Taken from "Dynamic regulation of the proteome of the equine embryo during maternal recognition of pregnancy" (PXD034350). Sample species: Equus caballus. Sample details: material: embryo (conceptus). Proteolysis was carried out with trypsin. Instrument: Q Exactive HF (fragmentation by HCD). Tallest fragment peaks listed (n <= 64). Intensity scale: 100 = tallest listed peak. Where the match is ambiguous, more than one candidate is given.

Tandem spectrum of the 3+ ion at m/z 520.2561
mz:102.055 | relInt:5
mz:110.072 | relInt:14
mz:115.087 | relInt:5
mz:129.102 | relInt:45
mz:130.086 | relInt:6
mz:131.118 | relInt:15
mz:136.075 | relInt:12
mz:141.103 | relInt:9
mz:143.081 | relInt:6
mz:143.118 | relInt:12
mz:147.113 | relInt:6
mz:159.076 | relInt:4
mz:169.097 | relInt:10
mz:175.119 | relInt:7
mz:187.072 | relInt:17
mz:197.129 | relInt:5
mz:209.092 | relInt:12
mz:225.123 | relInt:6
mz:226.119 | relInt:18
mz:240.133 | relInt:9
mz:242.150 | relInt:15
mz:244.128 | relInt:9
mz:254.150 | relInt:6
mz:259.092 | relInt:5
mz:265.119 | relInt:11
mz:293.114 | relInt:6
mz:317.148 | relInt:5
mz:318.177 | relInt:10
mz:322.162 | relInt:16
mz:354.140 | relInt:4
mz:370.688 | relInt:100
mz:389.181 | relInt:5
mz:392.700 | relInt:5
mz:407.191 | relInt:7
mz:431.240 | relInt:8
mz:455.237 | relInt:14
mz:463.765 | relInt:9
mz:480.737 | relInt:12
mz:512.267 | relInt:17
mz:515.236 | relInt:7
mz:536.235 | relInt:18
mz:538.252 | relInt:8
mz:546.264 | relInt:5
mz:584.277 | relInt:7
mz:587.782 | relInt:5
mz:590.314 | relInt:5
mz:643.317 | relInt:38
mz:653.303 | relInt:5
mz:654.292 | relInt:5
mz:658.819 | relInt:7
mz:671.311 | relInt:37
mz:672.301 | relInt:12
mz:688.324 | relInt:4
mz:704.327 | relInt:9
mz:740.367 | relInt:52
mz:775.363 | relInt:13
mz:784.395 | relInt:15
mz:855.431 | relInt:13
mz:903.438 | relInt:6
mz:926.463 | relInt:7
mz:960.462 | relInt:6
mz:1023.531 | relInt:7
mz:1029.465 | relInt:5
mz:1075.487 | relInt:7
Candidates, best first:
1) DKYEPAAISEHGNK [secure]
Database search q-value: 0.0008
Source protein: Sodium/potassium-transporting ATPase subunit alpha-1 (ATP1A1, P18907)
Precursor neutral mass: 1557.746 Da
Identified fragments:
mz:102.055 | relInt:5 | ann:imm E
mz:110.072 | relInt:14 | ann:imm H
mz:115.087 | relInt:5 | ann:?
mz:129.102 | relInt:45 | ann:y1-H2O
mz:130.086 | relInt:6 | ann:y1-NH3
mz:131.118 | relInt:15 | ann:?
mz:136.075 | relInt:12 | ann:imm Y
mz:141.103 | relInt:9 | ann:?
mz:143.081 | relInt:6 | ann:?
mz:143.118 | relInt:12 | ann:?
mz:147.113 | relInt:6 | ann:y1
mz:159.076 | relInt:4 | ann:?
mz:169.097 | relInt:10 | ann:?
mz:175.119 | relInt:7 | ann:?
mz:187.072 | relInt:17 | ann:?
mz:197.129 | relInt:5 | ann:?
mz:209.092 | relInt:12 | ann:?
mz:225.123 | relInt:6 | ann:?
mz:226.119 | relInt:18 | ann:b2-H2O
mz:240.133 | relInt:9 | ann:internal-PAA
mz:242.150 | relInt:15 | ann:?
mz:244.128 | relInt:9 | ann:b2
mz:254.150 | relInt:6 | ann:?
mz:259.092 | relInt:5 | ann:?
mz:265.119 | relInt:11 | ann:?
mz:293.114 | relInt:6 | ann:?
mz:317.148 | relInt:5 | ann:b5++
mz:318.177 | relInt:10 | ann:y3
mz:322.162 | relInt:16 | ann:?
mz:354.140 | relInt:4 | ann:internal-SEH
mz:370.688 | relInt:100 | ann:?
mz:389.181 | relInt:5 | ann:b3-H2O
mz:392.700 | relInt:5 | ann:y7++
mz:407.191 | relInt:7 | ann:b3
mz:431.240 | relInt:8 | ann:?
mz:455.237 | relInt:14 | ann:y4
mz:463.765 | relInt:9 | ann:?
mz:480.737 | relInt:12 | ann:?
mz:512.267 | relInt:17 | ann:y10++
mz:515.236 | relInt:7 | ann:?
mz:536.235 | relInt:18 | ann:b4
mz:538.252 | relInt:8 | ann:?
mz:546.264 | relInt:5 | ann:?
mz:584.277 | relInt:7 | ann:y5
mz:587.782 | relInt:5 | ann:?
mz:590.314 | relInt:5 | ann:?
mz:643.317 | relInt:38 | ann:?
mz:653.303 | relInt:5 | ann:y6-H2O
mz:654.292 | relInt:5 | ann:?
mz:658.819 | relInt:7 | ann:?
mz:671.311 | relInt:37 | ann:y6
mz:672.301 | relInt:12 | ann:?
mz:688.324 | relInt:4 | ann:?
mz:704.327 | relInt:9 | ann:b6
mz:740.367 | relInt:52 | ann:?
mz:775.363 | relInt:13 | ann:b7
mz:784.395 | relInt:15 | ann:y7
mz:855.431 | relInt:13 | ann:y8
mz:903.438 | relInt:6 | ann:?
mz:926.463 | relInt:7 | ann:y9
mz:960.462 | relInt:6 | ann:?
mz:1023.531 | relInt:7 | ann:y10
mz:1029.465 | relInt:5 | ann:?
mz:1075.487 | relInt:7 | ann:?